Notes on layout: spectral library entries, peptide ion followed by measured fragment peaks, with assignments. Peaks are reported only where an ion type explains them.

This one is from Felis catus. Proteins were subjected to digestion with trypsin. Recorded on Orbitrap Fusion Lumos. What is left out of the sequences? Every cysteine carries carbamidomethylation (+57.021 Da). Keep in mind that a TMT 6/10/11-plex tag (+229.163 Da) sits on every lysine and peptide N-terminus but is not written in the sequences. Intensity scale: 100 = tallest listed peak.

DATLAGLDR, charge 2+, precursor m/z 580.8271
(112.087, 7) = immonium R-NH3
(158.092, 12) = y1-NH3
(175.118, 100) = y1
(230.170, 25) = intact tag
(273.119, 22) = y2-NH3
(290.145, 6) = y2
(345.196, 31) = b1
(357.175, 3) = internal AGLD
(386.201, 5) = y3-NH3
(388.239, 7) = a2
(416.234, 13) = b2
(443.225, 7) = y4-NH3
(460.250, 6) = y4
(489.285, 3) = a3
(499.269, 4) = b3-H2O
(514.260, 5) = y5-NH3
(517.280, 33) = b3
(531.287, 11) = y5
(571.820, 24) = precursor-H2O++
(602.369, 8) = a4
(612.353, 5) = b4-H2O
(630.363, 47) = b4
(644.368, 9) = y6
(701.400, 35) = b5
(745.417, 12) = y7
(758.422, 58) = b6
(816.453, 58) = y8
(843.515, 6) = a7
(871.505, 17) = b7
(986.528, 66) = b8
Est. probability: 0.99

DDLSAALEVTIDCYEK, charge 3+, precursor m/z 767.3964
(102.055, 5) = immonium E
(136.075, 13) = immonium Y
(183.113, 4) = internal LS-H2O
(201.123, 7) = internal LS
(229.118, 4) = internal DL
(230.170, 63) = intact tag
(243.133, 5) = internal LE
(376.275, 100) = y1
(460.225, 5) = b2
(505.317, 18) = y2
(573.307, 3) = b3
(642.330, 4) = b4-H2O
(660.338, 6) = b4
(668.381, 12) = y3
(731.377, 25) = b5
(802.413, 47) = b6
(828.410, 13) = y4
(915.496, 20) = b7
(943.437, 27) = y5
(1044.539, 21) = b8
(1056.523, 5) = y6
(1143.602, 3) = b9
(1144.608, 3) = b9 M+1
(1157.567, 7) = y7
(1226.643, 4) = b10-H2O
Est. probability: 0.99

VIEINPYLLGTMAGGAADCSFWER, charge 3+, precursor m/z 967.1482
(104.052, 3) = immonium M
(136.075, 3) = immonium Y
(175.118, 10) = y1
(228.133, 4) = internal IN
(230.169, 5) = intact tag
(233.095, 2) = internal TM
(233.128, 16) = internal PY-CO
(261.122, 5) = internal PY
(304.160, 3) = y2
(329.237, 4) = b1
(374.206, 5) = internal PYL
(442.320, 3) = b2
(473.215, 2) = y3-NH3
(490.240, 5) = y3
(571.363, 22) = b3
(637.308, 3) = y4
(684.447, 24) = b4
(724.332, 2) = y5
(770.495, 4) = a5
(780.475, 2) = b5-H2O
(798.489, 100) = b5
(884.368, 18) = y6
(895.541, 4) = b6
(999.397, 7) = y7
(1030.609, 3) = a7
(1058.604, 20) = b7
(1070.431, 13) = y8
(1141.467, 5) = y9
(1143.696, 2) = a8
(1171.688, 13) = b8
(1198.489, 12) = y10
(1255.511, 28) = y11
(1284.767, 3) = b9
(1326.546, 20) = y12
(1457.586, 4) = y13
(1558.622, 2) = y14
(1615.650, 5) = y15
Est. probability: 0.99